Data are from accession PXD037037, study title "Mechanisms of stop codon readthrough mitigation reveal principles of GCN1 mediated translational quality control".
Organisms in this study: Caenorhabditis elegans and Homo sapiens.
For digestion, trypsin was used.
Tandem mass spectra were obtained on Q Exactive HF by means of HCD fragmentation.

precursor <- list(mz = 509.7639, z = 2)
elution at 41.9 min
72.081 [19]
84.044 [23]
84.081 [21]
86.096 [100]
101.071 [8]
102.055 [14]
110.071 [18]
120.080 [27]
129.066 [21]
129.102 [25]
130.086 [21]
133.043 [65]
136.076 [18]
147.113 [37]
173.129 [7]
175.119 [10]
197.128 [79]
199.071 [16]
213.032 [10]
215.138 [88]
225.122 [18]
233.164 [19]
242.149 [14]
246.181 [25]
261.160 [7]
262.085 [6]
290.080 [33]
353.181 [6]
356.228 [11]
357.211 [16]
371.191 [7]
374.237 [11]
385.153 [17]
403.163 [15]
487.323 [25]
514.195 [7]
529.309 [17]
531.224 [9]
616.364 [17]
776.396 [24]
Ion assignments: 147.113: y1; 246.181: y2; 374.237: y3; 487.323: y4; 616.364: y5; 776.396: y6; 403.163: b3; 129.102: y1-H2O; 130.086: y1-NH3; 356.228: y3-H2O; 357.211: y3-NH3; 225.122: b2-H2O; 385.153: b3-H2O; 514.195: b4-H2O; 102.055: a1; 215.138: a2; 242.149: int LQ; 262.085: int C[+57.0215]E-CO; 290.080: int C[+57.0215]E; 353.181: int ELQ-H2O; 371.191: int ELQ; 531.224: int C[+57.0215]ELQ; 72.081: imm(V); 84.044: imm(E-H2O); 84.081: imm(K-NH3); 86.096: imm(L/I); 101.071: imm(Q); 133.043: imm(C(cam))
Suggested sequence: EIC[+57.0215]ELQVK
Assignment confidence: secure
Next best: -
Modifications: carbamidomethylation on C3 | Calculated monoisotopic mass: 1017.5165 Da | Mass error: -3.2 ppm | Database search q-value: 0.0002 | Protein: Progesterone-induced-blocking factor 1 (PIBF1, Q8WXW3) | Location: 197-204 | Taxon: Homo sapiens | Neutral mass: 1017.513 Da | Order not shown by the fragments: E1-I2